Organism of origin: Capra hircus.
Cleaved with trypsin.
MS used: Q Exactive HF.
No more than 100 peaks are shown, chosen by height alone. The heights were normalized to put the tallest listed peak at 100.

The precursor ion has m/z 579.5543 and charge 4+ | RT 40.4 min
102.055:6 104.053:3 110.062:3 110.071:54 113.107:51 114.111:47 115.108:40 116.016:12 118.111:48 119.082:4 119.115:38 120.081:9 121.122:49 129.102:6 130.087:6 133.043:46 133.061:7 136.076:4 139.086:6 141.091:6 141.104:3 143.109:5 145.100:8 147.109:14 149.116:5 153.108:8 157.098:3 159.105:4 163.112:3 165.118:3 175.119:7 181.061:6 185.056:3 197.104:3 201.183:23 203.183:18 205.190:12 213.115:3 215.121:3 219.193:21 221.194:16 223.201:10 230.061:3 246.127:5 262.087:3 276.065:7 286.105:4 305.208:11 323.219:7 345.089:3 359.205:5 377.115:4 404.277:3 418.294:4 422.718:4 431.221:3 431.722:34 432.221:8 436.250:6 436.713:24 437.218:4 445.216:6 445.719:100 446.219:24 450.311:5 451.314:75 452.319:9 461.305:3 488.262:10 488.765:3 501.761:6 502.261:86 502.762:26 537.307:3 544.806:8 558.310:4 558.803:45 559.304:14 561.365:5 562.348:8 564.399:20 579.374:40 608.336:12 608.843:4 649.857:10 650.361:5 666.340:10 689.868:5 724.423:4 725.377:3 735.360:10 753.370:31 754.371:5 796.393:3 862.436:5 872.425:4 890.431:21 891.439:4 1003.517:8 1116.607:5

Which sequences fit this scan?
(itraq8)-MTESHLLVTC(cam)DC(cam)LK(itraq8)
Confidence: secure, 99%

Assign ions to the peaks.
451.314 y1+ +K(itraq8), 564.399 y2+ +L, 724.423 y3+ +C(cam), 436.250 b1+ +(itraq8)-M, 537.307 b2+ +T, 666.340 b3+ +E, 753.370 b4+ +S, 890.431 b5+ +H, 445.719 b5++, 1003.517 b6+ +L, 502.261 b6++, 1116.607 b7+ +L, 558.803 b7++, 608.336 b8++ +V, 796.393 b11++ +TC(cam)D, 735.360 b4-H2O+, 872.425 b5-H2O+, 436.713 b5-H2O++, 649.857 b9-H2O++, 725.377 a4+, 862.436 a5+, 276.065 internal C(cam)D, 102.055 imm. E, 104.053 imm. M, 110.071 imm. H, 133.043 imm. C(cam), 113.107 reporter, 114.111 reporter, 115.108 reporter, 118.111 reporter, 119.115 reporter, 121.122 reporter, 437.218 b5-H2O++ isotope, 446.219 b5++ isotope, 452.319 y1+ isotope, 502.762 b6++ isotope, 559.304 b7++ isotope, 608.843 b8++ isotope, 650.361 b9-H2O++ isotope, 754.371 b4+ isotope, 891.439 b5+ isotope

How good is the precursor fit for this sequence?
From the calculated m/z, 579.5559, an error of -2.8 ppm follows.

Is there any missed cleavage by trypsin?
Zero missed sites.

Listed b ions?
b1, b2, b3, b4, b5, b6, b7, b8 and b11.

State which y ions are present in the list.
y1, y2 and y3.